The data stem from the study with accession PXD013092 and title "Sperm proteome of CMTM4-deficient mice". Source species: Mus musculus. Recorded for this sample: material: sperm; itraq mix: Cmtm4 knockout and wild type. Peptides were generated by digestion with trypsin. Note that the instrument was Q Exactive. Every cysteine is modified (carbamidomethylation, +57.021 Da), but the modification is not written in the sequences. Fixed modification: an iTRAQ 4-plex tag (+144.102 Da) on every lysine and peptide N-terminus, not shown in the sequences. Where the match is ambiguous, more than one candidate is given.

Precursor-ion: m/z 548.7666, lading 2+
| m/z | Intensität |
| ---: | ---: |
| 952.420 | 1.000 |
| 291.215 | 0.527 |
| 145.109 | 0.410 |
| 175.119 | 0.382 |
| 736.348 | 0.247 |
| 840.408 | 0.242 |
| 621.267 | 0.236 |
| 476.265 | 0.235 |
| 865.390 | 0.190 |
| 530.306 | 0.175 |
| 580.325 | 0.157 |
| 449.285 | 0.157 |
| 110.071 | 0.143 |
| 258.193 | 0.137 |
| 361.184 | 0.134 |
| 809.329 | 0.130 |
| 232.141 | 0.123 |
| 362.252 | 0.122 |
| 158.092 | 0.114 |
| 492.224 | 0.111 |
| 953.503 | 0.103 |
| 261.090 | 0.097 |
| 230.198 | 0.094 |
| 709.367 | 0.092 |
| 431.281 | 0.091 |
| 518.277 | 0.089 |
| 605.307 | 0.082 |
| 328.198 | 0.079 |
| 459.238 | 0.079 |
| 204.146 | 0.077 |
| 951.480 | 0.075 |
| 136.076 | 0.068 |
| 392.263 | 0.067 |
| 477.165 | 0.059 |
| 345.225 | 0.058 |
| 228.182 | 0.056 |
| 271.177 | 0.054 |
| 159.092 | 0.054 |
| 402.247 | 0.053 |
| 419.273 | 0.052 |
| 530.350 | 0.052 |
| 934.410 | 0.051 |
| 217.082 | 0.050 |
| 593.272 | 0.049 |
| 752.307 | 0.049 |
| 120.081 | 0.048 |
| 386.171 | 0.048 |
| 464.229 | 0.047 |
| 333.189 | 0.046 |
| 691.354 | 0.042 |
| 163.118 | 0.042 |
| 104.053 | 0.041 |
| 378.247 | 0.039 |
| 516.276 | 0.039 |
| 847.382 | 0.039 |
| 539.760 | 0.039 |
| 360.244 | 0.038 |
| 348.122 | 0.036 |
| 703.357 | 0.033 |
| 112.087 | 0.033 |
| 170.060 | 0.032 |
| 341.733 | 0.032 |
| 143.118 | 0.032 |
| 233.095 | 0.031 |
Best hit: SEMEMGLR
Est. probability: 0.99
Modifications: only the fixed ones | Formula: C41[13C]3H77N12[15N]O15S2 | Calculated mass: 1095.5175 Da | Error: +1.1 ppm | Cleavages seen: 7 of 7 | Neutral mass: 1095.519 Da
Fragment ions: 175.119: y1 | 345.225: y3 | 476.265: y4 | 605.307: y5 | 736.348: y6 | 865.390: y7 | 232.141: b1 | 361.184: b2 | 492.224: b3 | 621.267: b4 | 752.307: b5 | 809.329: b6 | 158.092: y1-NH3 | 271.177: y2-NH3 | 328.198: y3-NH3 | 459.238: y4-NH3 | 847.382: y7-H2O | 204.146: a1 | 333.189: a2 | 464.229: a3 | 593.272: a4 | 539.760: precursor-H2O^2 | 104.053: imm M | 112.087: imm R-NH3 | 145.109: tag ion